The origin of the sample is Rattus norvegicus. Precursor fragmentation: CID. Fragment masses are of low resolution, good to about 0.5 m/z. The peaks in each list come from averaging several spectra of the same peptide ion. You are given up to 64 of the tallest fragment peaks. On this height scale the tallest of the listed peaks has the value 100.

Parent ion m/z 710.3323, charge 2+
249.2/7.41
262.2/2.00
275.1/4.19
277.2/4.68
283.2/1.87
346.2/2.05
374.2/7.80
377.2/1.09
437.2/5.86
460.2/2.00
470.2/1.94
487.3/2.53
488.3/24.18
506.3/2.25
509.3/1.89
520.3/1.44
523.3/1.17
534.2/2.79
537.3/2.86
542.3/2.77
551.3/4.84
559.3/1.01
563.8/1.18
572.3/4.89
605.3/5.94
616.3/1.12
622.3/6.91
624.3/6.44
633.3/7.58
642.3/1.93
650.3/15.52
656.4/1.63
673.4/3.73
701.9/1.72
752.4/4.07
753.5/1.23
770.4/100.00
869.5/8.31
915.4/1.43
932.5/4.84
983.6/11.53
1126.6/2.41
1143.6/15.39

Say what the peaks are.
249.2 = a2 | 262.2 = y2 | 277.2 = b2 | 374.2 = y3-NH3 | 437.2 = b3 | 488.3 = y4 | 534.2 = b4-NH3 | 551.3 = b4 | 572.3 = y10++ | 616.3 = y5 | 622.3 = a5 | 633.3 = b5-NH3 | 650.3 = b5 | 673.4 = y6 | 752.4 = y7-H2O | 770.4 = y7 | 869.5 = y8 | 915.4 = b8-NH3 | 932.5 = b8 | 983.6 = y9 | 1126.6 = y10-NH3 | 1143.6 = y10

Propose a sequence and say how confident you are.
YLC[Carbamidomethyl]NVPGQPEDK
How sure: confident

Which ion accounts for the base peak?
The m/z 770.4 peak is y7, meaning the last 7 residues (PGQPEDK), charge 1+.

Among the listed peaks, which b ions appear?
b2, b3, b4, b5 and b8.

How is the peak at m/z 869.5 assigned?
What appears at m/z 869.5 is y8, namely the last 8 residues (VPGQPEDK), charge 1+.